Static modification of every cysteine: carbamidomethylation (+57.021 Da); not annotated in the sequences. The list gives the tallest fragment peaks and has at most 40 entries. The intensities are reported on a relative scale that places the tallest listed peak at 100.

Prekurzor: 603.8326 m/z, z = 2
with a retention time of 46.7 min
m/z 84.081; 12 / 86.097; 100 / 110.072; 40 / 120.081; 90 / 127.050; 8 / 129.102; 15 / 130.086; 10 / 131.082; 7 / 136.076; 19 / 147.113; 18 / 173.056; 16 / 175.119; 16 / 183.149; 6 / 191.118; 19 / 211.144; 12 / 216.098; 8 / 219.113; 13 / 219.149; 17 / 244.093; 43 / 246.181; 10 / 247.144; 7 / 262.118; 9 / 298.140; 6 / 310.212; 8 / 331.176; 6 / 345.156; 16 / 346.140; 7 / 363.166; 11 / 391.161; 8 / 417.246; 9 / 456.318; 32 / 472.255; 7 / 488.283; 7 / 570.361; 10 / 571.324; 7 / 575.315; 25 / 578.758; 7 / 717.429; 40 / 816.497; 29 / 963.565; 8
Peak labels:
84.081 immonium K-NH3
86.097 immonium L/I
120.081 immonium F
129.102 y1-H2O
130.086 y1-NH3
147.113 y1
173.056 b2
183.149 internal PL-CO
191.118 internal AF-CO
211.144 internal PL
216.098 a3
219.113 internal AF
219.149 internal FV-CO
244.093 b3
246.181 y2
247.144 internal FV
262.118 internal FN
310.212 internal PLV
363.166 a4
391.161 b4
456.318 y4
472.255 internal FNPL
570.361 y5
575.315 y10^2+
717.429 y6
816.497 y7
963.565 y8
Likeliest peptide: GDAFVFNPLVK
Confidence in the match: 99%
Close rivals: none found
Modifications: none | Formula: C58H87N13O15 | Calculated monoisotopic mass: 1205.6445 Da | Explained intensity: 79% | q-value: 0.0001 | From protein: Methyl-coenzyme M reductase subunit alpha (mcrA, O27232) | Residues: 500-510 | Measured neutral mass: 1205.651 Da | Residues the ladder does not order: P8-L9

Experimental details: Conditions of this sample: organism: SEM1b microbial consortium (Ruminiclostridium thermocellum, Coprothermobacter proteolyticus, Methanothermobacter thermautotrophicus and others); material: cells from culture; medium: spruce cellulose medium; time: 23 h. The proteins had been digested by trypsin. Fragmentation: HCD; instrument: Q Exactive.